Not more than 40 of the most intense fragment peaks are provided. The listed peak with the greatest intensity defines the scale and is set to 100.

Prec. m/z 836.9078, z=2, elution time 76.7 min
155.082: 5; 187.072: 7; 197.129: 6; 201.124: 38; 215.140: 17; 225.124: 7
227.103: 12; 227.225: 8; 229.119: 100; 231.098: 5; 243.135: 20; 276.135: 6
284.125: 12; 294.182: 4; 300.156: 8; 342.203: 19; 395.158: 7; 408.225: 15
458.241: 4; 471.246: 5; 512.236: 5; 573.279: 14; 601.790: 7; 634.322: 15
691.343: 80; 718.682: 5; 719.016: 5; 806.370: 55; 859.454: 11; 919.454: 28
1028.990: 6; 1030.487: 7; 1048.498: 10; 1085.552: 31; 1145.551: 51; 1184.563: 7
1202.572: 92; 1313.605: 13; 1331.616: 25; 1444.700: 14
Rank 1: VELEGPEIDGPEGGFK
Conf.: confident
Mods: none
Elemental formula: C74H113N17O27
Calculated monoisotopic mass: 1671.7992 Da
Matched intensity: 88%
Protein: AHNAK nucleoprotein (ahnak, F1QZ50)
Residues: 2045-2060
Species: Danio rerio
Residues whose order the peaks leave open: V1-E2, P11-E12, F15-K16
What each peak is:
294.18  y2
408.23  y4
634.32  y6
691.34  y7
806.37  y8
919.45  y9
1048.50  y10
1145.55  y11
573.28  y11(2+)
1202.57  y12
601.79  y12(2+)
1331.62  y13
1444.70  y14
229.12  b2
342.20  b3
471.25  b4
1030.49  y10-H2O
1184.56  y12-H2O
1313.61  y13-H2O
201.12  a2
155.08  internal-GP
187.07  internal-EG
215.14  internal-EL-CO
225.12  internal-EL-H2O
227.10  internal-PE
243.14  internal-EL
284.13  internal-EGP
300.16  internal-LEG
512.24  internal-PEIDG

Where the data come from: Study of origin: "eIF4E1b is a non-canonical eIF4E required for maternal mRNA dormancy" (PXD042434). The sample material stems from Danio rerio. The proteins had been digested by trypsin. Fragment ions were generated by HCD.